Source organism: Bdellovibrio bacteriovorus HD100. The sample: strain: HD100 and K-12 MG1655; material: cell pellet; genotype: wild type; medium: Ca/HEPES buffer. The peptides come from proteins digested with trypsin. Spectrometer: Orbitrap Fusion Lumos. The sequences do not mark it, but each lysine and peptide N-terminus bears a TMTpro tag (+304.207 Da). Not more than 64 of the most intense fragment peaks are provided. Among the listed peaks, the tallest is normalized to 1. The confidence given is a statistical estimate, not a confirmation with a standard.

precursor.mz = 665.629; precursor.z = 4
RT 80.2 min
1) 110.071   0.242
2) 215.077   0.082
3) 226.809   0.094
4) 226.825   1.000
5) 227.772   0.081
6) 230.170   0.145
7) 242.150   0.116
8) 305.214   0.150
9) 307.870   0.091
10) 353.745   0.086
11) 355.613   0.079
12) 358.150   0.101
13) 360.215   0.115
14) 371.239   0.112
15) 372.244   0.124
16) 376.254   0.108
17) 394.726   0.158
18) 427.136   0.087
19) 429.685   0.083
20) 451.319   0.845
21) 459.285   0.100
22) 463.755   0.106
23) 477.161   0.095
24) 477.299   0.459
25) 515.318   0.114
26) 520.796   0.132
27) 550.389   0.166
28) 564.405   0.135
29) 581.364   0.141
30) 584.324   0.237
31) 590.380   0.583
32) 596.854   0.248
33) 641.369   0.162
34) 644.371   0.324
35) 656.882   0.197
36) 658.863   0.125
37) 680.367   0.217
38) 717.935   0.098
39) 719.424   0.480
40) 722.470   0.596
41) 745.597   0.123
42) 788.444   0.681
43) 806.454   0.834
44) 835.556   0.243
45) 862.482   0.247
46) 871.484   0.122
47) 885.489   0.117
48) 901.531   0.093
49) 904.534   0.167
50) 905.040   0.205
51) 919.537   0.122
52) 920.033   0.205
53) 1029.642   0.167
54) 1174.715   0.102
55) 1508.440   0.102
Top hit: ATIESIQSGLYYGHLGTIK, 99%
PTMs: only the fixed ones
Molecular formula: C109[13C]14H197N25[15N]4O35
Calculated monoisotopic mass: 2658.4878 Da
Cleavages seen: 12 of 18
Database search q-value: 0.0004
Precursor neutral mass: 2658.487 Da
Peak assignments: 110.071 imm. H | 242.150 int(IQ) | 305.214 intact tag | 358.150 int(YGH) | 376.254 b1 | 451.319 y1 | 459.285 b2-H2O | 477.299 b2 | 515.318 y7^2+ | 564.405 y2 | 590.380 b3 | 596.854 y8^2+ | 719.424 b4 | 722.470 y4 | 788.444 b5-H2O | 806.454 b5 | 835.556 y5 | 862.482 y13-NH3^2+ | 901.531 b6-H2O | 919.537 b6 | 1029.642 y7